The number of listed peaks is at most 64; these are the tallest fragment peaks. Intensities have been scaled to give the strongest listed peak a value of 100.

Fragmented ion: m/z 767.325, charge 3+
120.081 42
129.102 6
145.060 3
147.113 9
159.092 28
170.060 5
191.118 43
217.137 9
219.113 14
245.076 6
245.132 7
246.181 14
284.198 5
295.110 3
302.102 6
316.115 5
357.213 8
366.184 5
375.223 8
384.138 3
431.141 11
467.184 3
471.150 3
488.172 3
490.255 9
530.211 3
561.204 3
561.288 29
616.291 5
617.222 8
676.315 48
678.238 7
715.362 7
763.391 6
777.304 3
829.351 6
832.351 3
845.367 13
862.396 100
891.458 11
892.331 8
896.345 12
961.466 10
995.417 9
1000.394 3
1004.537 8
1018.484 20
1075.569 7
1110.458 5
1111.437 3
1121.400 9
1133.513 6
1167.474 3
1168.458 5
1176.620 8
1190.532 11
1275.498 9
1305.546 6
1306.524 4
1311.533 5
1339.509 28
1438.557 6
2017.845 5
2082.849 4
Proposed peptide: AFFMM(ox)HDVDGN(deam)GVWDADEVK
Chance of being right: 0.55
Next best: AFFM(ox)MHDVDGN(deam)GVWDADEVK 0.45
The doubt is over which residue is modified.
Peaks accounted for for the leading candidate: 862.396 -> y(7), 676.315 -> y(6), 191.118 -> a(2), 120.081 -> F immonium, 561.288 -> y(5), 159.092 -> W immonium, 1339.509 -> b(12), 1018.484 -> y(9), 219.113 -> b(2), 246.181 -> y(2), 845.367 -> y(7)-NH3, 896.345 -> b(7), 431.141 -> DADE internal, 1190.532 -> y(11), 961.466 -> y(8), 490.255 -> y(4), 147.113 -> y(1), 995.417 -> b(8), 357.213 -> y(3)-H2O, 375.223 -> y(3), 129.102 -> y(1)-H2O, 245.076 -> DE internal, 1305.546 -> y(12), 1133.513 -> y(10), 366.184 -> b(3), 316.115 -> ADE internal, 832.351 -> b(7)-CH4SO, 1167.474 -> b(10)

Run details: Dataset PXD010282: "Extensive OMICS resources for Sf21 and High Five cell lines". Organisms in this study: Spodoptera frugiperda and Trichoplusia ni. Recorded for this sample: strain: High Five; material: cells; extract: tryptic peptides, high pH reversed-phase prefractionated; method: MaxQuant Andromeda peak list, HCD FTMS. Enzyme: trypsin. These are deconvoluted peaks, so an ion of higher charge, the precursor included, can appear at its 1+ m/z.